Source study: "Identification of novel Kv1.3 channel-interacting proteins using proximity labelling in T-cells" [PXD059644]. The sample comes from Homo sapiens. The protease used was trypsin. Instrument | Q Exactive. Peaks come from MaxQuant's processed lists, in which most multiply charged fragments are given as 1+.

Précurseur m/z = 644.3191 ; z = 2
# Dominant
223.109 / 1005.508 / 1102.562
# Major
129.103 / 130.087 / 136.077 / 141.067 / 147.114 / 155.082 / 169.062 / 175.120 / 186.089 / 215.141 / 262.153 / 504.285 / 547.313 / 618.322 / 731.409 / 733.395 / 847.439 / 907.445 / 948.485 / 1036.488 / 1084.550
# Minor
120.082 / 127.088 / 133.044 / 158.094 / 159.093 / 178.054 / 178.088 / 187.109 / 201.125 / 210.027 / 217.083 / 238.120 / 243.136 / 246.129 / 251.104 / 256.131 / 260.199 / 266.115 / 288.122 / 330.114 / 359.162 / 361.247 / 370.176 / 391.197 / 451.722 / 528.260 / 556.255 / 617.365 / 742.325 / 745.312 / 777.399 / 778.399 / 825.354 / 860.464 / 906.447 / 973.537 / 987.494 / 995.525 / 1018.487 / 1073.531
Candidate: ANPGTNWGETLK
Confidence: 99%
Mods: none; Calculated mass: 1286.6255 Da; Matched intensity: 45%; Bond coverage: 9 of 11; Protein match: Trinucleotide repeat-containing gene 6C protein (TNRC6C, Q9HCJ0); Protein positions: 859-870; Taxon: Homo sapiens; Measured neutral mass: 1286.624 Da
Peak annotations: y1-H2O 129.103; y1-NH3 130.087; y1 147.114; a2 158.094; Imm-W 159.093; b2-NH3 169.062; b2 186.089; int. PGT-H2O 238.120; int. PGT 256.131; y2 260.199; b3-NH3 266.115; int. GET 288.122; y3 361.247; int. NPGT 370.176; y5 547.313; int. PGTNW 556.255; y6 733.395; y7 847.439; y8 948.485; y9-H2O 987.494; y9 1005.508; y10-H2O 1084.550; y10 1102.562